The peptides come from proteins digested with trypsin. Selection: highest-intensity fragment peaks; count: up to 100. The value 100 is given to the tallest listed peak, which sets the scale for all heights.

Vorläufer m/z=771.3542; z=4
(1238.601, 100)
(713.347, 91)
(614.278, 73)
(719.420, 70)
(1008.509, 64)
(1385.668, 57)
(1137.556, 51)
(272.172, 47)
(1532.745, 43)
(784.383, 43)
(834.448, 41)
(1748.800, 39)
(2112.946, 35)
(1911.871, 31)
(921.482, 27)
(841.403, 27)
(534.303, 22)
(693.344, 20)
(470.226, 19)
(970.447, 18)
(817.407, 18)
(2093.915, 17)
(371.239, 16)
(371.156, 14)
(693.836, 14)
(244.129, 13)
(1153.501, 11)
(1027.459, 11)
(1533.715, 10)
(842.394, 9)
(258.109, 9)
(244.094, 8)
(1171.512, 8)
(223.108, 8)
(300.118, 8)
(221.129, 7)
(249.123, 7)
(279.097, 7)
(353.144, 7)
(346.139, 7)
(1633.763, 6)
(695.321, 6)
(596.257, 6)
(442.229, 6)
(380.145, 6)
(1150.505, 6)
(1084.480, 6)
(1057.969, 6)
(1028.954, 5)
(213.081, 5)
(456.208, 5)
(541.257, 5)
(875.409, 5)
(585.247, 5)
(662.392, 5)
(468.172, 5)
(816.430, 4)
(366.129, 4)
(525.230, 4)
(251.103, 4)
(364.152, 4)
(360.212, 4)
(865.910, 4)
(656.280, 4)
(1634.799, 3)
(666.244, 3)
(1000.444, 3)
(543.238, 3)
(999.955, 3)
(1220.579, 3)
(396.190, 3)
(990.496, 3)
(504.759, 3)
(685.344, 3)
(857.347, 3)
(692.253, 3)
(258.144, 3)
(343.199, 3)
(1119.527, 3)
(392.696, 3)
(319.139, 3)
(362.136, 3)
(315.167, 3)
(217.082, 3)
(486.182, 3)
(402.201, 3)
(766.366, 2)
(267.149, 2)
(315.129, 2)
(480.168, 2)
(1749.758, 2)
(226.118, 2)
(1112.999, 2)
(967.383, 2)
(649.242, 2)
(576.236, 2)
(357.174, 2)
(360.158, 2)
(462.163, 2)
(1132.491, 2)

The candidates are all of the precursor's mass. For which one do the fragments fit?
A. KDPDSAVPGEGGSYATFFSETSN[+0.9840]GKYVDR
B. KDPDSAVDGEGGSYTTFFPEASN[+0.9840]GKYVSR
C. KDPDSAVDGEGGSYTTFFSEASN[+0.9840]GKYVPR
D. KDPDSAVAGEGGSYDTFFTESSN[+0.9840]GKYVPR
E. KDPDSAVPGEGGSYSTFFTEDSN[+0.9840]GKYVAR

D; KDPDSAVAGEGGSYDTFFTESSN[+0.9840]GKYVPR. A count of matched b and y ions gives 7 for A, 6 for B, 14 for C, 34 for D and 6 for E.

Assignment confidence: firm
Annotation: 1238.60: y11+, 713.35: b7+, 614.28: b6+, 719.42: y6+, 1008.51: y9+, 1385.67: y12+, 1137.56: y10+, 272.17: y2+, 1532.75: y13+, 784.38: b8+, 834.45: y7+, 1748.80: y15+, 2112.95: y19+, 1911.87: y16+, 921.48: y8+, 841.40: b9+, 534.30: y4+, 693.34: y12++, 470.23: internal PDSAV, 970.45: b10+, 817.41: y14++, 371.24: y3+, 371.16: internal PDSA, 244.13: b2+, 1153.50: b13-H2O+, 1027.46: b11+, 258.11: internal AGE, 244.09: internal GEG, 1171.51: b13+, 223.11: internal SY-CO, 300.12: internal PDS, 221.13: internal TF-CO, 249.12: internal TF, 279.10: internal YD, 346.14: internal DTF-H2O, 1633.76: y14+, 380.15: internal YDT, 1084.48: b12+, 1028.95: b20-H2O++, 456.21: b4+, 541.26: internal PDSAVA, 662.39: y5+, 366.13: internal SYD, 525.23: b5-H2O+, 251.10: internal SY, 364.15: internal DTF, 360.21: y6++, 865.91: y15-H2O++, 543.24: b5+, 999.96: y17++, 1220.58: y11-H2O+, 396.19: internal TFF, 990.50: y9-H2O+, 504.76: y9++, 258.14: internal SAV, 1119.53: y10-H2O+, 392.70: b8++, 362.14: internal YDT-H2O, 217.08: internal DT, 766.37: b8-H2O+, 315.13: internal AGEG, 226.12: b2-H2O+, 1113.00: y20-NH3++, 357.17: b7++